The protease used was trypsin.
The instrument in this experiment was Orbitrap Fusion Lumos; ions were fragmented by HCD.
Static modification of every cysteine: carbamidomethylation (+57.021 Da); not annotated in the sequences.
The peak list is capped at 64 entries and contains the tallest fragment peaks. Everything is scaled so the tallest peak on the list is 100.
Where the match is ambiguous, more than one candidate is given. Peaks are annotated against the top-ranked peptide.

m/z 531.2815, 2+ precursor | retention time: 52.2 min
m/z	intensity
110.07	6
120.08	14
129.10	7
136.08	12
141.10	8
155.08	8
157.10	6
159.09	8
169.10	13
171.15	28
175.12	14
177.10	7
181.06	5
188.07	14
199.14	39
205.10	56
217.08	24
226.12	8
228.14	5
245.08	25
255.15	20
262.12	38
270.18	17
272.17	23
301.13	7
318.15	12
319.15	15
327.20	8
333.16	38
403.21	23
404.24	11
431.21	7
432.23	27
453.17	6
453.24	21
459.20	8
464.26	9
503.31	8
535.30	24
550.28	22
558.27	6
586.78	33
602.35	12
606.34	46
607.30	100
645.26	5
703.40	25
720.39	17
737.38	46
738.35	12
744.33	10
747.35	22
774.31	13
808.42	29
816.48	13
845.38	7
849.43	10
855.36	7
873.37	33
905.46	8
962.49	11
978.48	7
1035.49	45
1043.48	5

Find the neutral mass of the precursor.
Using (m/z − 1.00728) × 2, the mass is 1060.548 Da.

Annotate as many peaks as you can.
{"y1": 175.12, "y4": 464.26, "y5": 535.30, "y6": 606.34, "y7": 737.38, "y8": 808.42, "y9": 905.46, "y9++": 453.24, "y10": 962.49, "b2": 157.10, "a2": 129.10, "Imm-F": 120.08}

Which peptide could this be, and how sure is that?
VGPAMAAAFAR, probability 99%
Looks chimeric with: VGTYHGEEIGFMPR [z=3] - y2 272.17, y3 403.21, y4 550.28, b5 558.27, y5 607.30, y6 720.39, b7 744.33, y7 849.43, b8 873.37, y8 978.48, y9 1035.49, b10 1043.48